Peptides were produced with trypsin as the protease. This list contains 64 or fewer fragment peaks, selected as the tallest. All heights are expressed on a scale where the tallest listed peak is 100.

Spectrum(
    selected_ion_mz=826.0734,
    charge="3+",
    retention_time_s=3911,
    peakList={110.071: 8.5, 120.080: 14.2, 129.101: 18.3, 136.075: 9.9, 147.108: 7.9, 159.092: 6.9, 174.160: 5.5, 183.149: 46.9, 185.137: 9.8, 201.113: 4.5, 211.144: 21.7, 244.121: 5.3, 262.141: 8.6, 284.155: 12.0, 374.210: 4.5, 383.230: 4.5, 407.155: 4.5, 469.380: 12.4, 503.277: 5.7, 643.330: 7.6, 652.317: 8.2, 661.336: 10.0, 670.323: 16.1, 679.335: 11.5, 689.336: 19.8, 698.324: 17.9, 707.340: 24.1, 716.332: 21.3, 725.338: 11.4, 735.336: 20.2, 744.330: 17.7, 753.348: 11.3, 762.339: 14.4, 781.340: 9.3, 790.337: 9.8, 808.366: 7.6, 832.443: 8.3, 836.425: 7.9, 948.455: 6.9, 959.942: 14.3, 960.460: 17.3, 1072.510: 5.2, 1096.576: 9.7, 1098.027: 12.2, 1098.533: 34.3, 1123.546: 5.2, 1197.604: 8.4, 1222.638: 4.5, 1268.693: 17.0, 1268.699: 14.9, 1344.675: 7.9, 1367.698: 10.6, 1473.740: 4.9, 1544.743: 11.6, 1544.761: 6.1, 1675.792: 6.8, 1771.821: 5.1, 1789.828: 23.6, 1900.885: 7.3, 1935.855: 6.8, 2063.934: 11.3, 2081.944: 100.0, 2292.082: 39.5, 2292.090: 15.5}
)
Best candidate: LAPIYENMAEFVHEAEELKDK - 99%
Mods: none
Share of listed intensity explained: 41%
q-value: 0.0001
Observed mass: 2475.198 Da
Order not shown by the fragments: L1-A2, H13-E14, A15-K19, D20-K21
What each peak is:
2081.94 → y17+
2292.08 → y19+
1098.53 → y9+
1789.83 → y15+
129.10 → y1-H2O+
959.94 → y16++
120.08 → imm. F
1098.03 → y18++
2063.93 → y17-H2O+
136.08 → imm. Y
262.14 → y2+
110.07 → imm. H
1197.60 → y10+
832.44 → y7+
1344.68 → y11+
1900.89 → y16-H2O+
1675.79 → y14+
1544.76 → y13+
1771.82 → y15-H2O+
1473.74 → y12+
407.16 → int YEN
374.21 → int PIY